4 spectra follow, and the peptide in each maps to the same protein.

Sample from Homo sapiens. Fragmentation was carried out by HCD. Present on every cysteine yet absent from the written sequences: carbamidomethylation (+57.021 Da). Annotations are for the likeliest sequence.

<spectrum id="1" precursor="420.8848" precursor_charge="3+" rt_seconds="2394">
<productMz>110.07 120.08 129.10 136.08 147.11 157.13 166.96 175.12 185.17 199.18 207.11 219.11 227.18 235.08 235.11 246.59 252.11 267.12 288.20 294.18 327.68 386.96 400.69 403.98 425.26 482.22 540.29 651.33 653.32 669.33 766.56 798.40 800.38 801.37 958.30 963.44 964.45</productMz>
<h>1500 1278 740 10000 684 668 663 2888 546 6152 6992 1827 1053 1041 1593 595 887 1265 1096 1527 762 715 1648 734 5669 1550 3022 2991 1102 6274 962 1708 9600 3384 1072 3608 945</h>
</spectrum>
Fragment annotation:
mz,ion
175.12,y1 +R
288.20,y2 +L
425.26,y3 +H
540.29,y4 +D
669.33,y5 +E
800.38,y6 +M
400.69,y6^2
963.44,y7 +Y
482.22,y7^2
227.18,b2 +IL
651.33,y5-18
199.18,a2
207.11,internal-AY-28
235.11,internal-AY
110.07,imm(H)
136.08,imm(Y)
Top candidate: ILAYMEDHLR
Probability: 0.99

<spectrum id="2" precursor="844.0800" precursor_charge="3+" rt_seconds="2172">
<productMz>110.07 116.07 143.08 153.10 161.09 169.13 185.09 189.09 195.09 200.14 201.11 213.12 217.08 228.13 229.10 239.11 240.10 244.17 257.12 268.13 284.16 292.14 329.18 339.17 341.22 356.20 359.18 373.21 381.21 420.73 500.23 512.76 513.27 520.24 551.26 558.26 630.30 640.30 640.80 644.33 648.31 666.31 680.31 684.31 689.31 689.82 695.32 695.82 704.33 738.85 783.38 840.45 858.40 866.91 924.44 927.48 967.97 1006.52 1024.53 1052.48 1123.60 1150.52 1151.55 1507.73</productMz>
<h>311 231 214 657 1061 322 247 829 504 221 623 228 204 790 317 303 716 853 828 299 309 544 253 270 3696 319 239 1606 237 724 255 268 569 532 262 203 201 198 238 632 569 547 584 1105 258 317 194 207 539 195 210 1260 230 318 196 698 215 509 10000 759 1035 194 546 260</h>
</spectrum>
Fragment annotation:
mz,ion
244.17,y2 +PK
341.22,y3 +P
644.33,y6 +SSE
840.45,y8 +PV
420.73,y8^2
927.48,y9 +S
1024.53,y10 +P
512.76,y10^2
1123.60,y11 +V
195.09,b2 +GH
292.14,b3 +P
551.26,b6 +TAS
648.31,b7 +P
1052.48,b11
1151.55,b12 +V
640.30,b13^2 +Q
704.33,b14^2 +Q
1006.52,y10-18
630.30,b7-18
695.32,b14-18^2
695.82,b14-17^2
161.09,internal-TS-28
185.09,internal-SP
189.09,internal-TS
200.14,internal-VQ-28
217.08,internal-SE
228.13,internal-VQ
257.12,internal-QQ
284.16,internal-VPS
356.20,internal-VQQ
381.21,internal-VPSP
500.23,internal-PVSSE
110.07,imm(H)
640.80,b13^2+i
Top candidate: GHPTASPTSSEVQQVPSPVSSEPPK
Probability: 0.90

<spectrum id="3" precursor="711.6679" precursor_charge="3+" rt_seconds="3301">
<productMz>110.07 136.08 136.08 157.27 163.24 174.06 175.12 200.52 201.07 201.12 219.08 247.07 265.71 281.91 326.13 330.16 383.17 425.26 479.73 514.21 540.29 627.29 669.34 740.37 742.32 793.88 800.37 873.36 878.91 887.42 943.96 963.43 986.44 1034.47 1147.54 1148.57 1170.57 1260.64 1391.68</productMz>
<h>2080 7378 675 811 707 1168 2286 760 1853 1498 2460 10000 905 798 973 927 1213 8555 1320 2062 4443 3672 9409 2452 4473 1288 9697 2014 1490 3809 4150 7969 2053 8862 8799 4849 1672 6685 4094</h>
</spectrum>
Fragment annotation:
mz,ion
175.12,y1 +R
425.26,y3 +HL
540.29,y4 +D
669.34,y5 +E
800.37,y6 +M
963.43,y7 +Y
1034.47,y8 +A
1147.54,y9 +L
1260.64,y10 +I
1391.68,y11 +M
887.42,y15^2
943.96,y16^2 +I
247.07,b2 +MD
742.32,b7
873.36,b8 +M
986.44,b9 +I
1170.57,b11 +LA
878.91,y15-17^2
219.08,a2
201.12,internal-IS
326.13,internal-GHM
383.17,internal-STGH
110.07,imm(H)
136.08,imm(Y)
Top candidate: MDISTGHMILAYMEDHLR
Probability: 0.99

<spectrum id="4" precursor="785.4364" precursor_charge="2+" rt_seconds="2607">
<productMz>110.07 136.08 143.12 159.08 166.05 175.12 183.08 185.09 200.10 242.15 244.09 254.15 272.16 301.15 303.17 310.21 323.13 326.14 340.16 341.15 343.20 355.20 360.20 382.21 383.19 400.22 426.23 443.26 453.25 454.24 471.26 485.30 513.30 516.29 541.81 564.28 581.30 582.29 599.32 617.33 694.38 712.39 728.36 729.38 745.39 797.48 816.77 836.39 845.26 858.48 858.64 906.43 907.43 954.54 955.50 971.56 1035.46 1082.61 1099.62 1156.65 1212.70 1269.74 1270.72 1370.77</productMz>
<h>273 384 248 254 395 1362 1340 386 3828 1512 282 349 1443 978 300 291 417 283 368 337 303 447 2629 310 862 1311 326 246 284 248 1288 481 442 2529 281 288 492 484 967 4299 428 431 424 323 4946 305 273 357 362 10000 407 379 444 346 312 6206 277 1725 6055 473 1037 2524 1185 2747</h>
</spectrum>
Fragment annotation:
mz,ion
175.12,y1 +R
360.20,y3 +GQ
516.29,y5 +GV
617.33,y6 +T
745.39,y7 +Q
858.48,y8 +L
971.56,y9 +I
1099.62,y10 +Q
1212.70,y11 +L
1269.74,y12 +G
1370.77,y13 +T
200.10,b2 +AQ
301.15,b3 +T
471.26,b5 +GL
599.32,b6 +Q
712.39,b7 +I
728.36,y7-17
954.54,y9-17
183.08,b2-17
340.16,b4-18
341.15,b4-17
453.25,b5-18
581.30,b6-18
582.29,b6-17
694.38,b7-18
443.26,a5
159.08,internal-TG
242.15,internal-LQ
254.15,internal-TGL-18
272.16,internal-TGL
343.20,internal-LQT
400.22,internal-QTGL
Top candidate: AQTGLQILQTGVGQR
Probability: 0.99

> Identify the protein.
Receptor-type tyrosine-protein phosphatase-like N (PTPRN, Q16849).

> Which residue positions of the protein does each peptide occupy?
GHPTASPTSSEVQQVPSPVSSEPPK (410-434), AQTGLQILQTGVGQR (543-557), MDISTGHMILAYMEDHLR (687-704), ILAYMEDHLR (695-704).

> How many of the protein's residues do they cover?
6% of the protein: 58 of 979 residues.